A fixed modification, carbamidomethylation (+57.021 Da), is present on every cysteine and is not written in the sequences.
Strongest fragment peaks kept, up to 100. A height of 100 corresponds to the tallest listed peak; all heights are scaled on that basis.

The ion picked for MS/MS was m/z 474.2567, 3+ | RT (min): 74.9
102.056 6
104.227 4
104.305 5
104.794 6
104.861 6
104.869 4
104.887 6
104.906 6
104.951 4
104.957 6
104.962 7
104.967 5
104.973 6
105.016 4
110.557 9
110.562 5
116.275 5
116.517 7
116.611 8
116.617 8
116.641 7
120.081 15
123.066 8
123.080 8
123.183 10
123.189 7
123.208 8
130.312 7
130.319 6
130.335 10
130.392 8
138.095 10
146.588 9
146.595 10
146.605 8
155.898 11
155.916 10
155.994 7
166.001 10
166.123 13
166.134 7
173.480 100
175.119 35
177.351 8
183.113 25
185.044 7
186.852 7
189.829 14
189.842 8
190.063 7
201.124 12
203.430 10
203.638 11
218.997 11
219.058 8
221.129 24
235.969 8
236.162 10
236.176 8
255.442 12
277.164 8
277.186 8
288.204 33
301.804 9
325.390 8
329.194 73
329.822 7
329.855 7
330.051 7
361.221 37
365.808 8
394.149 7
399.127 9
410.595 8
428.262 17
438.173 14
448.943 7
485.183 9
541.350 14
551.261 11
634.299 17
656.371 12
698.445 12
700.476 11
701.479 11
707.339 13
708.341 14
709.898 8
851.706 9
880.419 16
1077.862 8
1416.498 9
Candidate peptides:
#1 ANHDITLDIVPGR [0.99]
Chemical formula: C61H101N19O20 | Theoretical neutral mass: 1419.7470 Da | Matched intensity: 19% | Bonds covered: 7 of 12 | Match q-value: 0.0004 | Source protein: Branched chain amino acid ABC transporter, ATP-binding protein (DVU_1070, Q72D59) | Position in protein: 16-28 | Protein's organism: Nitratidesulfovibrio vulgaris | Precursor neutral mass: 1419.748 Da
Annotated peaks: 175.119 (y1) | 329.194 (y3) | 428.262 (y4) | 438.173 (b4) | 541.350 (y5) | 551.261 (b5) | 634.299 (b6-H2O) | 656.371 (y6) | 880.419 (b8)

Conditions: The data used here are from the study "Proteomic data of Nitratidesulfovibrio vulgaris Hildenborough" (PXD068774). Sample origin: Nitratidesulfovibrio vulgaris str. Hildenborough. Sample details: strain: Hildenborough DSM 644; material: whole cell pellet; treatment: no sulfamethoxazole; dose: 0 µM; medium: hydrogen, acetate, sulfate; time: day 31, late stationary phase; extract: tryptic digest of crude extract. The digest was prepared with trypsin. These are HCD spectra acquired on Orbitrap Fusion.